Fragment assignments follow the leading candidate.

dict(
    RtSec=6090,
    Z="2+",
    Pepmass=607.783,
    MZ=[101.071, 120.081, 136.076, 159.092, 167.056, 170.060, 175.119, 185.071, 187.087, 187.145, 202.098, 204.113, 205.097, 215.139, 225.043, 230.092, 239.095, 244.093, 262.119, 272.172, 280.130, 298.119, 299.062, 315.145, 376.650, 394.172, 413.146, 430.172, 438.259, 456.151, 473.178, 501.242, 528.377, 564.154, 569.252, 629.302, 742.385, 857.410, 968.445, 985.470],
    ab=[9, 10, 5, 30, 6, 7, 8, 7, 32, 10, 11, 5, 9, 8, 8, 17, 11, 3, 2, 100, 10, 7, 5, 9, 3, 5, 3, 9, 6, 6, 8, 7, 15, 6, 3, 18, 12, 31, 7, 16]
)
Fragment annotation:
175.119  y1
272.172  y2
501.242  y4
629.302  y5
742.385  y6
857.410  y7
985.470  y8
230.092  b1
473.178  b3
968.445  y8-NH3
456.151  b3-NH3
202.098  a1
244.093  int(QD)
101.071  Q immonium
159.092  W immonium
Peptide call: [Carbamyl]-WQDIQNDPR (near certain, 99%)
Molecular formula: C51H75N17O18
Intensity explained: 58%
Bond coverage: 7 of 8
Neutral mass: 1213.551 Da
Stretches of unproven order: N6-D7

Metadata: Sampled organism(s): Homo sapiens. SILAC-labelled rho0 and 143B.TK- cells mixed; proteome analysed unfractionated or pH-fractionated; peptides fractionated and TiO2-enriched for phosphopeptides; ubiquitin remnant enrichment; shotgun LC-MS/MS on Q Exactive. The sample: material: cells; strain: 143B.TK- and its rho0 derivative (mixed); method: SILAC labelling, Q Exactive; silac mix: rho0 cells versus parental 143B.TK- cells. enzyme=trypsin. Ions fragmented via HCD.